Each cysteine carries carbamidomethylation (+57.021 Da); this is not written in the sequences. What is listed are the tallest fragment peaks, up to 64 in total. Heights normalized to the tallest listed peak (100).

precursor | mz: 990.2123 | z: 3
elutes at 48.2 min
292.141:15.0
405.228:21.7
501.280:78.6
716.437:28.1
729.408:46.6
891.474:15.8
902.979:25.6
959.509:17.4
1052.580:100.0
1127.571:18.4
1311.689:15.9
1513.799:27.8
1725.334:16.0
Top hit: LLAPAHLPQEQSQVPGHIPGALNVPWAK [60%]
Measured neutral mass: 2967.615 Da
Peaks accounted for:
mz,ion
292.14,internal PGH
405.23,internal PGHI
501.28,y4
716.44,b7
1052.58,y10

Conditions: The sample under study is from Amycolatopsis mediterranei S699. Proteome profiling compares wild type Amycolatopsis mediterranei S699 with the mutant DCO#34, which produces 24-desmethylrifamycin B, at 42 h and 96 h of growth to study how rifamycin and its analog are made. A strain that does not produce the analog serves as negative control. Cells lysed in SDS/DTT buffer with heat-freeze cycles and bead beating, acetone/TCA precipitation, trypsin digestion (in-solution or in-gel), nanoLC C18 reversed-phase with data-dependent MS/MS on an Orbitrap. Experimental condition: material: cells. Cleavage enzyme: trypsin. Run on Q Exactive.